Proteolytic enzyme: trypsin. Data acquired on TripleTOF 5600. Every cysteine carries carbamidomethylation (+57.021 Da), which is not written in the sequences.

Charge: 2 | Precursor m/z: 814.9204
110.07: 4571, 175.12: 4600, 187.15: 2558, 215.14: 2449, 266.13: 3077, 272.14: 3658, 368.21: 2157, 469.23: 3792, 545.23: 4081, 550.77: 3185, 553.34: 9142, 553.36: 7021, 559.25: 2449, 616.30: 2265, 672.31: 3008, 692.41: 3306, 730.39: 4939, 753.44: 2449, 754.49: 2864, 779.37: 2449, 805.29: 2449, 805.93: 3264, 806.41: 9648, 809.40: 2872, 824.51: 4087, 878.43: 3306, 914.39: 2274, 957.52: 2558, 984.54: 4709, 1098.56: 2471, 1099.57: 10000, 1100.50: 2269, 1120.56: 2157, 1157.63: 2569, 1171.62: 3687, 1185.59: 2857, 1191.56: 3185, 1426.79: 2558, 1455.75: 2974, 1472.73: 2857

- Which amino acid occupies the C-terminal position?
  Arginine (R).

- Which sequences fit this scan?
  {"RDAESIHQYLLQR": "highly likely, 90%"}

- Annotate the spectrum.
  110.07 -> immonium H; 175.12 -> y1+; 272.14 -> b2+; 469.23 -> b8++; 550.77 -> b9++; 559.25 -> b5+; 692.41 -> y5+; 805.93 -> p-H2O++; 806.41 -> p-NH3++; 809.40 -> b7+; 957.52 -> y7+; 1100.50 -> b9+; 1157.63 -> y9+; 1455.75 -> y12-NH3+; 1472.73 -> y12+